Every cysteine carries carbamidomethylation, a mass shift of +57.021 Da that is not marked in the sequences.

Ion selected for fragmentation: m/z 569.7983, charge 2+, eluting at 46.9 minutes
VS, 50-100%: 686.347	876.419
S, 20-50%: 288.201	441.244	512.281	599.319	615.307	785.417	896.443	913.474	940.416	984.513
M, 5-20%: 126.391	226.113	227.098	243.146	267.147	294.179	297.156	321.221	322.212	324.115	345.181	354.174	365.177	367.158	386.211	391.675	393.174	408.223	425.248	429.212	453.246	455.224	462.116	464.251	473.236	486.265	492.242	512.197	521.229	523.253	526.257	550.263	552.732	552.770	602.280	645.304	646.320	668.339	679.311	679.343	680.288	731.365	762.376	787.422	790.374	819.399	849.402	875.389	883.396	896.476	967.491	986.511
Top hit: GPAQVSSAFFK
Estimated probability: 99%
Modified residues: none
Molecular formula: C53H79N13O15
Theoretical neutral mass: 1137.5819 Da
Precursor error: +0.2 ppm
Matched intensity: 39%
Backbone bonds with an ion: 8 of 10
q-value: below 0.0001
Peaks accounted for: 686.35: y6 | 785.42: y7 | 896.44: y8-NH3 | 512.28: y4 | 599.32: y5 | 913.47: y8 | 984.51: y9 | 441.24: y3 | 297.16: int PAQ | 294.18: y2 | 354.17: b4 | 967.49: y9-NH3 | 668.34: y6-H2O | 425.25: a5 | 393.17: int SSAF | 453.25: b5 | 523.25: b6-NH3

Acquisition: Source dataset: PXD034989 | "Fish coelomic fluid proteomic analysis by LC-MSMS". The digest was prepared with trypsin. Acquisition instrument: timsTOF Pro.